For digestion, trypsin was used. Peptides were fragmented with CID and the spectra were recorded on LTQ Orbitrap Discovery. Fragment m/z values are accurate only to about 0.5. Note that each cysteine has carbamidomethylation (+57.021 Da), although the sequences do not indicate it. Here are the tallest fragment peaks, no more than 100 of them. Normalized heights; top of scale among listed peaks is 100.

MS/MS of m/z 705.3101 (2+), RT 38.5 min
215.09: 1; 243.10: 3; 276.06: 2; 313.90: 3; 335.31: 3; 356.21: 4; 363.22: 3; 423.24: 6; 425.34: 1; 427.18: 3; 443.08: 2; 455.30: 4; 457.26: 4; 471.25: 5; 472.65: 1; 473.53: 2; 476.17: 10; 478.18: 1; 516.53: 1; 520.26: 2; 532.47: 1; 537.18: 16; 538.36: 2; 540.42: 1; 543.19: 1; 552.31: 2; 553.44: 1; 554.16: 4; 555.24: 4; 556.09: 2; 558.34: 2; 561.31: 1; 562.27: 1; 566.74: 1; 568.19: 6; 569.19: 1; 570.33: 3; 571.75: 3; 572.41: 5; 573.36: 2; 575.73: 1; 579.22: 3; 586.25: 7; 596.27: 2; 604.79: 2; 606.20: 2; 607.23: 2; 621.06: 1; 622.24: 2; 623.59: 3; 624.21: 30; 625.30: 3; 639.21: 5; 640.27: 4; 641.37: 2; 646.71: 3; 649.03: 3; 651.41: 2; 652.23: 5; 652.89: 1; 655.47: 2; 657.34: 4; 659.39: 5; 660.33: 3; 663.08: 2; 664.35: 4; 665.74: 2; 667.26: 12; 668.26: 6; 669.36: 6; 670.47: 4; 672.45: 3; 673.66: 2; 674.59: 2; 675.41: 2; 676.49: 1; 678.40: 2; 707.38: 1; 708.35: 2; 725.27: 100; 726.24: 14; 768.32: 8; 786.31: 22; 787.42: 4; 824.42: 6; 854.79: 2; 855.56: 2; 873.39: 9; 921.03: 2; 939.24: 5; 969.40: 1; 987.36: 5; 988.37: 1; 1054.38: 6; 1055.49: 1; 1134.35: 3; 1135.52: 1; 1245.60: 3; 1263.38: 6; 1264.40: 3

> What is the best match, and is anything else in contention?
  LELDDVTSNM(+15.99)EQ (confident, 99%)

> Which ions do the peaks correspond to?
423.24 is y3+ | 537.18 is y4+ | 624.21 is y5+ | 725.27 is y6+ | 824.42 is y7+ | 1054.38 is y9+ | 243.10 is b2+ | 356.21 is b3+ | 471.25 is b4+ | 586.25 is b5+ | 786.31 is b7+ | 873.39 is b8+ | 987.36 is b9+ | 606.20 is y5-H2O+ | 568.19 is b5-H2O+ | 667.26 is b6-H2O+ | 768.32 is b7-H2O+ | 1245.60 is b11-H2O+ | 657.34 is a6+ | 538.36 is y4+ iso1 | 569.19 is b5-H2O+ iso1 | 625.30 is y5+ iso1 | 668.26 is b6-H2O+ iso1 | 726.24 is y6+ iso1 | 787.42 is b7+ iso1 | 988.37 is b9+ iso1 | 1055.49 is y9+ iso1

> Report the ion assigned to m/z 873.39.
Peak m/z 873.39 -> b8+: the first 8 residues (LELDDVTS), charge 1+.

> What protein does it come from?
Myosin-6 (Myh6, Q02566), residues 1228 to 1239 (shared; other genes: 1).